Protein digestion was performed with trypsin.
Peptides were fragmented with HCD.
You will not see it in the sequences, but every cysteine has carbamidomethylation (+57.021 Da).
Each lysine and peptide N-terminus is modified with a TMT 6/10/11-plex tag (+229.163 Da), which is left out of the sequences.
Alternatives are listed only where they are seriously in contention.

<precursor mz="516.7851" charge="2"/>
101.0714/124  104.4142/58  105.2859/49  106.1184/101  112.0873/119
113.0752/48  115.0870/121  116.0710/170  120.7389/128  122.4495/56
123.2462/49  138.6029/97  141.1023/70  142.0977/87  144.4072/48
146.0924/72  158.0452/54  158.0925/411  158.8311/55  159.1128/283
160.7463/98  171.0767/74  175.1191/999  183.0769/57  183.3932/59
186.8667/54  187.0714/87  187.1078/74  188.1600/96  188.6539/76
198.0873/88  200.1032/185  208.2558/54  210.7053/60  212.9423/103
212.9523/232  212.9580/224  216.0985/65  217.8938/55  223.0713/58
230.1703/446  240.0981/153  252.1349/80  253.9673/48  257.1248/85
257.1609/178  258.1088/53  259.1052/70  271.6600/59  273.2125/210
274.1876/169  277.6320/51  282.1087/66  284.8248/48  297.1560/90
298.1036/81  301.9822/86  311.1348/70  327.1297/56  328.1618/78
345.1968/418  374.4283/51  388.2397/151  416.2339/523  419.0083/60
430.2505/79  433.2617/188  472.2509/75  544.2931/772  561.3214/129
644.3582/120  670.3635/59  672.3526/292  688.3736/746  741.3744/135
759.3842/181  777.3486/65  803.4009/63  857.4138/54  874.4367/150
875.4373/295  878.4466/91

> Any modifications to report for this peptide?
No reportable modification.

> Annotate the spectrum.
y1 175.12; y2 274.19; y6 688.37; b1 345.20; b2 416.23; b3 544.29; b4 672.35; b5 759.38; y1-NH3 158.09; y2-NH3 257.16; y4-NH3 472.25; y6-H2O 670.36; b5-H2O 741.37; a2 388.24; a4 644.36; SV-CO internal 159.11; SV internal 187.11; QS-H2O internal 198.09; AQ internal 200.10; QS internal 216.10; QQ internal 257.12; AQQ internal 328.16; immonium Q 101.07; immonium R-NH3 112.09; tag ion 230.17

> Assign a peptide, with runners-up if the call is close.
{"DAQQSVR": "99%"}

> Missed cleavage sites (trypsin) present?
No, none.

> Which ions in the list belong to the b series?
b1, b2, b3, b4 and b5.